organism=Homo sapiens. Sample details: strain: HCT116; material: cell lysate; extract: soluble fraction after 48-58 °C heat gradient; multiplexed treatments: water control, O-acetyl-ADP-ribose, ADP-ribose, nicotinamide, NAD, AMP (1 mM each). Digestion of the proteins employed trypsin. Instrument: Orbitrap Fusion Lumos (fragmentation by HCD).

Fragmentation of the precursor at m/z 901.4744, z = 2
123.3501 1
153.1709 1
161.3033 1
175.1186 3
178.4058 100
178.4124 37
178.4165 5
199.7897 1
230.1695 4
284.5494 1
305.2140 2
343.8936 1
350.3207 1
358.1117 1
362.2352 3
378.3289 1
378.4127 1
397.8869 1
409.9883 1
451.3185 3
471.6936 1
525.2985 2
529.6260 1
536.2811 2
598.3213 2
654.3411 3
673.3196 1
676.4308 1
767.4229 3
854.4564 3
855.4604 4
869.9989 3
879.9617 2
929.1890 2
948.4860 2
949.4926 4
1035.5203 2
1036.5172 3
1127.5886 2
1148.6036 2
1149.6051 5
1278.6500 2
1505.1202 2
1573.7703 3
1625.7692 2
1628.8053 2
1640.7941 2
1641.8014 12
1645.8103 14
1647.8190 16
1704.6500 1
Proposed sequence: [TMTpro]-GYELSPTAAANFTR
Match probability: 85%
Modified residues: a TMTpro tag on the N-terminus | Molecular formula: C74[13C]7H125N19[15N]2O25 | Precursor mass error: +0.6 ppm | Bonds covered: 6 of 13 | From protein: Proteasome subunit beta type-2 (PSMB2, P49721) | Residues: 72-85
Peaks accounted for: y1 at 175.1186 | tag ion at 305.2140 | b1 at 362.2352 | b2 at 525.2985 | b3 at 654.3411 | b4 at 767.4229 | b5 at 854.4564 | y9 at 948.4860 | y10 at 1035.5203 | y11 at 1148.6036